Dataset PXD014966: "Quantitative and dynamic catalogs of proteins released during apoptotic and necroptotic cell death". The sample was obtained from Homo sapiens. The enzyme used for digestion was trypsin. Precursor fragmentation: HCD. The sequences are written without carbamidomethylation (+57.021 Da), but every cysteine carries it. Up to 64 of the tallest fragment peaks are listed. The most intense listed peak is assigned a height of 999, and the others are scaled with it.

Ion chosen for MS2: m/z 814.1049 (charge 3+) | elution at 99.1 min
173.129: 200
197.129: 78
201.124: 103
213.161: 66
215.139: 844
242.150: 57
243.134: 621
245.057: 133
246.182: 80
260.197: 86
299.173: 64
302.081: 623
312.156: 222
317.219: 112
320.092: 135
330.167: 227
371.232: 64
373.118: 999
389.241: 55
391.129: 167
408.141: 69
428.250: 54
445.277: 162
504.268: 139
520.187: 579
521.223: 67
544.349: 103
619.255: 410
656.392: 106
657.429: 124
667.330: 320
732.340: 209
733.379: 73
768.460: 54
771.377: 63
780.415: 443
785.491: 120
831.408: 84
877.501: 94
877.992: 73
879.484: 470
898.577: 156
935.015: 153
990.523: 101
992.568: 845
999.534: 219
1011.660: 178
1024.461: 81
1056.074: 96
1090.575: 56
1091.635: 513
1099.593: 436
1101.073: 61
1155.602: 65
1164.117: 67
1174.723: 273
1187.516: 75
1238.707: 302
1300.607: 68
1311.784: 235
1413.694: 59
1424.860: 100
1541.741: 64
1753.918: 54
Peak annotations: 215.139: a2, 243.134: b2, 246.182: y2, 299.173: internal VQA, 312.156: b3-H2O, 317.219: y3, 330.167: b3, 428.250: y4-NH3, 445.277: y4, 544.349: y5, 656.392: y11(2+), 657.429: y6, 768.460: y7-NH3, 785.491: y7, 877.501: y15(2+), 898.577: y8, 935.015: y16(2+), 990.523: y17-H2O(2+), 999.534: y17(2+), 1011.660: y9, 1056.074: y18(2+), 1090.575: y19-H2O(2+), 1099.593: y19(2+), 1155.602: y20-NH3(2+), 1164.117: y20(2+), 1174.723: y10, 1311.784: y11, 1424.860: y12
Best candidate: LESLEDDDVLHYLLQLVQAVK
Reliability: firm, 99%
Modified residues: none
Theoretical neutral mass: 2439.2897 Da
Mass error: +1.3 ppm
Explained intensity: 39%
Bonds covered: 17 of 20
From protein: Phosphatidylinositol 4,5-bisphosphate 3-kinase catalytic subunit gamma isoform (PIK3CG, P48736)
Location: 648-668
Organism: Homo sapiens
Neutral mass: 2439.293 Da
Residues the ladder does not order: D7-V9, V20-K21